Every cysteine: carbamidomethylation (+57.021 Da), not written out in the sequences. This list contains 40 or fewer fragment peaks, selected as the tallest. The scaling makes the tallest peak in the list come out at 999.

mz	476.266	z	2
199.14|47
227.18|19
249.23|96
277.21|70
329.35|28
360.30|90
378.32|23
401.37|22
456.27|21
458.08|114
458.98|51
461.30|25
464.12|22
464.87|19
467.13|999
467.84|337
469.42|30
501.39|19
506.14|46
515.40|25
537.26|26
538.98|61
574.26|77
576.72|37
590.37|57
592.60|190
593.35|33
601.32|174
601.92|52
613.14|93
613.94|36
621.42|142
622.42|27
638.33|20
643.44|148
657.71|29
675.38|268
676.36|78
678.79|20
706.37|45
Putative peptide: IYTTIGQR, 0.90
Formula: C42H70N12O13 | Calculated mass: 950.5185 Da | Explained intensity: 54% | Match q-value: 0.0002 | Neutral mass: 950.517 Da
Annotation:
199.14|47 "unassigned"
227.18|19 "unassigned"
249.23|96 "a(2)"
277.21|70 "b(2)"
329.35|28 "unassigned"
360.30|90 "y(3) or b(3)-18"
378.32|23 "b(3)"
401.37|22 "unassigned"
456.27|21 "y(4)-17"
458.08|114 "unassigned"
458.98|51 "unassigned"
461.30|25 "b(4)-18"
464.12|22 "unassigned"
464.87|19 "unassigned"
467.13|999 "parent-18(2+)"
467.84|337 "unassigned"
469.42|30 "unassigned"
501.39|19 "unassigned"
506.14|46 "unassigned"
515.40|25 "unassigned"
537.26|26 "unassigned"
538.98|61 "unassigned"
574.26|77 "unassigned"
576.72|37 "unassigned"
590.37|57 "unassigned"
592.60|190 "b(5)"
593.35|33 "unassigned"
601.32|174 "unassigned"
601.92|52 "unassigned"
613.14|93 "unassigned"
613.94|36 "unassigned"
621.42|142 "a(6)"
622.42|27 "unassigned"
638.33|20 "unassigned"
643.44|148 "unassigned"
657.71|29 "unassigned"
675.38|268 "y(6)"
676.36|78 "y(6) iso1"
678.79|20 "unassigned"
706.37|45 "unassigned"

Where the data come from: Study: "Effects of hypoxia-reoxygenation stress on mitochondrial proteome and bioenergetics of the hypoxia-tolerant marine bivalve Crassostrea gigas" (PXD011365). Derived from Magallana gigas. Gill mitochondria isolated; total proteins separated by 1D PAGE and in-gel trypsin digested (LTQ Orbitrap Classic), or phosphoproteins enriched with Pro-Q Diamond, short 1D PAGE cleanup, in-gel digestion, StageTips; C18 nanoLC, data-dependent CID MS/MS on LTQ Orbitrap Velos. Sample details: material: gill mitochondria; extract: phosphoprotein-enriched mitochondrial proteins. The proteins underwent trypsin digestion. Fragment masses are of low resolution, good to about 0.5 m/z.